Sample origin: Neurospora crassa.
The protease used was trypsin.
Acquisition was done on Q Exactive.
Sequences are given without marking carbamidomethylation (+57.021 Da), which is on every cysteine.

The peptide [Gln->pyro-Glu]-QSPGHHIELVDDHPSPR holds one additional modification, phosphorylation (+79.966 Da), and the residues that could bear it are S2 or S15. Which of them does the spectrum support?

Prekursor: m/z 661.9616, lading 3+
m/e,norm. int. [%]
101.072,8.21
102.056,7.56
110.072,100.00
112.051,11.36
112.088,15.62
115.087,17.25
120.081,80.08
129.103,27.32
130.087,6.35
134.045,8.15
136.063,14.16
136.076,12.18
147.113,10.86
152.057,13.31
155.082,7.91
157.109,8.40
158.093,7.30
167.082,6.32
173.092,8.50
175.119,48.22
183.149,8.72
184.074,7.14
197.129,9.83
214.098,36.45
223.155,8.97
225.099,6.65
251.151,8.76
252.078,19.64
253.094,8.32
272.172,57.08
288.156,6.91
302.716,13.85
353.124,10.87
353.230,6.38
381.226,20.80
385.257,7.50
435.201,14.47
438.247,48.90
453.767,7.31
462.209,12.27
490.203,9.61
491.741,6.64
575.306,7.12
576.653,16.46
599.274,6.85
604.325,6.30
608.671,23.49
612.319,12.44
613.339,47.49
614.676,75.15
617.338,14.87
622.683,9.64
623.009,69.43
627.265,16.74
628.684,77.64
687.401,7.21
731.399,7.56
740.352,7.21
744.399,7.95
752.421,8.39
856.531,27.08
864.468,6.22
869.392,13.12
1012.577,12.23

Checked against b8++ at 435.201, b6 at 627.265 and b8 at 869.392: S15 fits, no fit for S2. The modification is located at S15, i.e. [Gln->pyro-Glu]-QSPGHHIELVDDHPS[Phospho]PR.

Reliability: confident
Ions assigned: 110.072 imm(H); 272.172 y2; 438.247 y4-H3PO4; 175.119 y1; 627.265 b6; 112.088 imm(R-NH3); 435.201 b8++; 869.392 b8; 462.209 a5; 490.203 b5; 157.109 y1-H2O; 101.072 imm(Q); 102.056 imm(E); 158.093 y1-NH3; 740.352 b7; 575.306 y5-H3PO4; 288.156 y5-H3PO4++; 599.274 a6; 491.741 b9++